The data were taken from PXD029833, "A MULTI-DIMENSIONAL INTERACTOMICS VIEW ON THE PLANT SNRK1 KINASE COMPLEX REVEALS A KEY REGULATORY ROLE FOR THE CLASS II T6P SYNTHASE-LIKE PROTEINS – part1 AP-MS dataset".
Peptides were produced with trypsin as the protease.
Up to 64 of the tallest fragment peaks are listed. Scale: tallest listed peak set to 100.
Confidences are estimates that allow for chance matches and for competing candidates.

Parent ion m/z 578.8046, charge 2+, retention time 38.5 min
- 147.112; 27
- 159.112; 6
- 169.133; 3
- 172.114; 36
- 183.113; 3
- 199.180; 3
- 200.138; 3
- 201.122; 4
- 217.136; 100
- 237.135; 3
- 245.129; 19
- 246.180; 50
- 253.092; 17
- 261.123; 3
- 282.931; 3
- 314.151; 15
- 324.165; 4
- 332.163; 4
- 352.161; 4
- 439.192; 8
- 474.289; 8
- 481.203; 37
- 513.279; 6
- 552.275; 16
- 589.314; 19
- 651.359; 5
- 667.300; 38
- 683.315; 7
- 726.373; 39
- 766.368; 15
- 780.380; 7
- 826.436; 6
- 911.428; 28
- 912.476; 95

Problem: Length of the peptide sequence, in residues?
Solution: The peptide is 10 residues long.

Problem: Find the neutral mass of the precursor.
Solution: A neutral mass of 1155.595 Da follows from (m/z − 1.00728) × 2.

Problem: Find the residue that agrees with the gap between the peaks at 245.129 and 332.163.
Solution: The residue matching the gap of 87.034 is serine (S), residue mass 87.032.

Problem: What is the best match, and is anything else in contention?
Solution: {"MISVHDLDVK": "99%"}

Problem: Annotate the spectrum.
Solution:
217.136: a2
912.476: y8
246.180: y2
726.373: y6
481.203: int HDLD
911.428: b8
147.112: y1
589.314: y5
245.129: b2
253.092: int HD
314.151: b3-18
474.289: y4
439.192: int SVHD
683.315: b6
513.279: y9^2
352.161: int VHD
201.122: int IS
332.163: b3
324.165: int SVH
237.135: int VH
183.113: int IS-18

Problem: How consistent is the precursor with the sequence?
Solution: Theoretical m/z = 578.8052, thus error = -1.0 ppm.

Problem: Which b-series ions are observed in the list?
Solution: b2, b3, b6 and b8.